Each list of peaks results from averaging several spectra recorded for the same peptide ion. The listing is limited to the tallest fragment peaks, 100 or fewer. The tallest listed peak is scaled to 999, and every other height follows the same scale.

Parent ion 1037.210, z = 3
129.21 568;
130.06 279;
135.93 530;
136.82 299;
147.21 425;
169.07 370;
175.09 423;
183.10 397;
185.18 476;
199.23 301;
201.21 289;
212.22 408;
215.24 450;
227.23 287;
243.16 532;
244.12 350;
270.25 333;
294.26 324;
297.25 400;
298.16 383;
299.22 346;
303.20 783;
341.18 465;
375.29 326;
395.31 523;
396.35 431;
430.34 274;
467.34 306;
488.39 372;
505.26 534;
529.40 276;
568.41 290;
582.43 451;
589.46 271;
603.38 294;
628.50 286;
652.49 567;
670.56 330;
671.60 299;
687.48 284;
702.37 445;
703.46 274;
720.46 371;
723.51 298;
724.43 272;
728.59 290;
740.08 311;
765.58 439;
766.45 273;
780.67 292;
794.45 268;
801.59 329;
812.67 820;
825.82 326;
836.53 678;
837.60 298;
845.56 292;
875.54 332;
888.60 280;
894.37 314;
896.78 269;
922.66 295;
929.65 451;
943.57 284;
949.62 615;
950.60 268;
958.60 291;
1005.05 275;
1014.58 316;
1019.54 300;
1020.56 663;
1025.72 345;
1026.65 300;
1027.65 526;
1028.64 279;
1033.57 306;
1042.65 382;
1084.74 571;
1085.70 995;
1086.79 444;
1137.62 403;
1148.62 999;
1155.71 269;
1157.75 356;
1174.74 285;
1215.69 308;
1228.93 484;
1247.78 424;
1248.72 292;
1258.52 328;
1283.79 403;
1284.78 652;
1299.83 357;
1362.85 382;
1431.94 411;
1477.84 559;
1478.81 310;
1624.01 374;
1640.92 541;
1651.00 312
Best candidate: IVQLGGNEFSQVDVPGGLAADLQVVDLGGNK (0.99)
Modifications: none | Formula: C136H221N37O46 | Calculated mass: 3108.6091 Da | Intensity explained: 22%
Marked peaks:
| m/z | ion |
|---|---|
| 129.21 | y1-H2O |
| 147.21 | y1 |
| 185.18 | a2 |
| 243.16 | y2-H2O |
| 341.18 | b3 |
| 375.29 | y4 |
| 488.39 | y5 |
| 568.41 | b6 |
| 603.38 | y6 |
| 702.37 | y7 |
| 794.45 | b8-NH3 |
| 801.59 | y8 |
| 812.67 | y17^2+ |
| 929.65 | y9 |
| 958.60 | b9 |
| 1042.65 | y10 |
| 1157.75 | y11 |
| 1228.93 | y12 |
| 1299.83 | y13 |
| 1624.01 | y17 |
| 1640.92 | b16 |

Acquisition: The sample was obtained from Zea mays. Fragmentation method: HCD. The fragment scans are low resolution (about ±0.5 m/z).